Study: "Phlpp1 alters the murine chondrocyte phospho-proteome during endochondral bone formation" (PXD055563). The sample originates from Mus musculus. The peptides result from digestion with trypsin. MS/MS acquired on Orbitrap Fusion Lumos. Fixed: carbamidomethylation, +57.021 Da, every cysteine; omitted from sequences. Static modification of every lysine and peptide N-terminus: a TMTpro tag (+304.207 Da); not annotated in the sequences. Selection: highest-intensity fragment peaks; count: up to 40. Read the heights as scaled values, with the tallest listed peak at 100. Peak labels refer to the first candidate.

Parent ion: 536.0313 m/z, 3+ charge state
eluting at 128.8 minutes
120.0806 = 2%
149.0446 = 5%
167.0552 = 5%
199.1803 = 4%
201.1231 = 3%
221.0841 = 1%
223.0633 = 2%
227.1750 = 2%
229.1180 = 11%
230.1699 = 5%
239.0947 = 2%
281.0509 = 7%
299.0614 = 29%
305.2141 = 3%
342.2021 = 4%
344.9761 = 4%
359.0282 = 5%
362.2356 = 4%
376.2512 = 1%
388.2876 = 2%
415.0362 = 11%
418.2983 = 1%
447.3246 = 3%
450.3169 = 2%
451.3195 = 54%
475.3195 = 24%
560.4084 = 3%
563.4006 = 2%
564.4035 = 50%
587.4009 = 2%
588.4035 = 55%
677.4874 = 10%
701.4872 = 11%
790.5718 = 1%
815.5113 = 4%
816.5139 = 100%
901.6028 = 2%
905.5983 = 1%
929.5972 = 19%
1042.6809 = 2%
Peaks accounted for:
| m/z | ion |
|---|---|
| 451.32 | y1 |
| 564.40 | y2 |
| 677.49 | y3 |
| 790.57 | y4 |
| 905.60 | y5 |
| 362.24 | b1 |
| 475.32 | b2 |
| 588.40 | b3 |
| 701.49 | b4 |
| 816.51 | b5 |
| 929.60 | b6 |
| 1042.68 | b7 |
| 447.32 | a2 |
| 560.41 | a3 |
| 901.60 | a6 |
| 199.18 | int. LL-28 |
| 201.12 | int. ID-28 |
| 227.18 | int. LL |
| 229.12 | int. ID |
| 342.20 | int. LID |
| 305.21 | cleaved tag |
Putative peptide: GLLIDLLIK
Confidence: 99%
Calculated monoisotopic mass: 1605.0726 Da
Precursor mass error: -0.3 ppm
Backbone bonds with an ion: 8 of 8
From protein: Rab proteins geranylgeranyltransferase component A 1 (Chm, Q9QXG2)
Taxon: Mus musculus
Precursor neutral mass: 1605.072 Da